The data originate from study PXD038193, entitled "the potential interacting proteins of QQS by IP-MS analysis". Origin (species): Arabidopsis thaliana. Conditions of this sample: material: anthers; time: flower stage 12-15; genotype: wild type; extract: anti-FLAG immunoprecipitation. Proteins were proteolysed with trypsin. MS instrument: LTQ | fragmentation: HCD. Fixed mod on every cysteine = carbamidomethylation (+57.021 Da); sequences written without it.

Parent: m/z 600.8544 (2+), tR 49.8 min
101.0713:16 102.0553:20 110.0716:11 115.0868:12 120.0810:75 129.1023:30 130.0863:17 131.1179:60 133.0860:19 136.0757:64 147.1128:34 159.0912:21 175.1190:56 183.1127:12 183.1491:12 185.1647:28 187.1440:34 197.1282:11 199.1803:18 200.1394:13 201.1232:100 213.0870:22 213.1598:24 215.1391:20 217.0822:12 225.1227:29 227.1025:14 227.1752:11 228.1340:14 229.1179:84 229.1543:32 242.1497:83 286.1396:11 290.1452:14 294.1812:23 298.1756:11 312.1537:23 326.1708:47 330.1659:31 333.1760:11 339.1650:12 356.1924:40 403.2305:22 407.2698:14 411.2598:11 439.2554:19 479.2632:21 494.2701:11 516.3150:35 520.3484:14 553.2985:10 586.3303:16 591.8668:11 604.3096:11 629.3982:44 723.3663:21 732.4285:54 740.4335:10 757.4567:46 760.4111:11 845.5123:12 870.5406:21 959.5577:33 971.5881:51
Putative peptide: LQNLPDIIFK
Assignment confidence: firm, 99%
Other possibilities: none
PTMs: none; Monoisotopic mass: 1199.6914 Da; Error: +2.4 ppm; Share of listed intensity explained: 31%; Bond coverage: 6 of 9; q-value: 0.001; Measured neutral mass: 1199.694 Da; Stretches of unproven order: L1-Q2, P5-D6
Fragment assignments: 147.1128 [y1]; 294.1812 [y2]; 520.3484 [y4]; 732.4285 [y6]; 845.5123 [y7]; 959.5577 [y8]; 242.1497 [b2]; 356.1924 [b3]; 129.1023 [y1-H2O]; 130.0863 [y1-NH3]; 225.1227 [b2-NH3]; 339.1650 [b3-NH3]; 326.1708 [int. LPD]; 439.2554 [int. LPDI]; 101.0713 [imm(Q)]; 120.0810 [imm(F)]
Probably mixed in: VETLQLLLDR (2+, m/z 600.35): 175.1190 [y1]; 229.1179 [b2]; 290.1452 [y2]; 330.1659 [b3]; 403.2305 [y3]; 516.3150 [y4]; 629.3982 [y5]; 757.4567 [y6]; 870.5406 [y7]; 971.5881 [y8]